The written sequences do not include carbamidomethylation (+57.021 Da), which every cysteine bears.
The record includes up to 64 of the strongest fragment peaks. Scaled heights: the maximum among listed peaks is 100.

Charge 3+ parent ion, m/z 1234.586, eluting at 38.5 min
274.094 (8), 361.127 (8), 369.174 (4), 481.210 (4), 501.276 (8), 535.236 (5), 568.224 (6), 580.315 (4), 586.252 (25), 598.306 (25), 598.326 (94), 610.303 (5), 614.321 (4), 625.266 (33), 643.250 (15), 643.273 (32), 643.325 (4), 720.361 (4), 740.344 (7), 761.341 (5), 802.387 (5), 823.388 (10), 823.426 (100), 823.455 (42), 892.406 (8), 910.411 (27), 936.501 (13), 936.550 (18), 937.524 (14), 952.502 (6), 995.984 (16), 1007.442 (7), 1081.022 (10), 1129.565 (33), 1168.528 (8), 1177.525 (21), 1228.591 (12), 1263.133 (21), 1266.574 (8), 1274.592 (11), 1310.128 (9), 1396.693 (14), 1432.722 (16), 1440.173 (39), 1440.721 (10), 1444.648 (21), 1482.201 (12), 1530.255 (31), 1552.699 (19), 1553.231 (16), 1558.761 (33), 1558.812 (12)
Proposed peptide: TGDSGPAGP(ox)PGPP(ox)GPP(ox)GPP(ox)GPPSGGYDFSFLPQPPQEK [very weak] / TGDSGPAGPP(ox)GPP(ox)GP(ox)PGPP(ox)GPPSGGYDFSFLPQPPQEK [very weak]
The site of the modification is ambiguous.
Ions assigned under the best match:
ion	m/z
y4	501.276
y5-H2O	580.315
b7	586.252
y5	598.326
b8-H2O	625.266
b8	643.273
y7	823.426
b11	910.411
y8	936.501
y18(2+)	995.984
b12	1007.442
y20(2+)	1081.022
y21(2+)	1129.565
b14	1177.525
precursor-H2O(3+)	1228.591
y24(2+)	1263.133
b15	1274.592
y27(2+)	1396.693
y12	1432.722
b17	1444.648
y30(2+)	1530.255
y31(2+)	1558.761

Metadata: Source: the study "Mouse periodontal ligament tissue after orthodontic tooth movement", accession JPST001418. Origin (species): Mus musculus. The sample was digested using trypsin. Spectrometer: TripleTOF 5600.